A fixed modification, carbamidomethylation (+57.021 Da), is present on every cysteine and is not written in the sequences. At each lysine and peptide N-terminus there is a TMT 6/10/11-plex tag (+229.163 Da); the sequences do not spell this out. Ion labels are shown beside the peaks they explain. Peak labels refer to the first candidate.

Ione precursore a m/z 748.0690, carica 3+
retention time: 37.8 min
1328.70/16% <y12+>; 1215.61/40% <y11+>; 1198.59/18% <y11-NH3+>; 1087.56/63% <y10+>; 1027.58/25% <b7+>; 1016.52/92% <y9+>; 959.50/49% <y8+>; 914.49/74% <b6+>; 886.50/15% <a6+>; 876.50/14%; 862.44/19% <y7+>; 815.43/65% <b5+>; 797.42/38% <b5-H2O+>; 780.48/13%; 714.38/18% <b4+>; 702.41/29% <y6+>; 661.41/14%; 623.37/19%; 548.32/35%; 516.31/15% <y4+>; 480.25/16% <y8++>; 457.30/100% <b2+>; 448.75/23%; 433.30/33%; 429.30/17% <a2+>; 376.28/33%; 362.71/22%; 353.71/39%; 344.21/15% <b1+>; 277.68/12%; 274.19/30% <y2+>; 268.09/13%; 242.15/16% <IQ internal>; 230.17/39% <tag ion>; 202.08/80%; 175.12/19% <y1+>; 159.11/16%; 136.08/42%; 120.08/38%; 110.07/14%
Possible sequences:
  NIPCTVIQAGPCSVLQ[+0.9840]VR 98%
PTMs: deamidation on Q16
Chemical formula: C93[13C]4H165N26[15N]O29S2
Calculated mass: 2241.1812 Da
Matched intensity: 64%
Cleavages seen: 14 of 17
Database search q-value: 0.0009
Neutral mass: 2241.185 Da

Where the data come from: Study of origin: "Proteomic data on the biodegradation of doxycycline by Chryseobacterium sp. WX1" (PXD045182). Taxonomy: Chryseobacterium sp. P567. Cells lysed in 8 M urea/1% SDS with sonication, BCA quantified, reduced, alkylated, digested; peptides TMT-labelled, pooled, fractionated by high-pH C18 UPLC; fractions analysed on Orbitrap Exploris 480. Experimental condition: strain: WX1; material: cells; time: 24 h; medium: doxycycline degradation medium. Enzyme: trypsin. MS/MS on Orbitrap Exploris 480, fragmentation by HCD.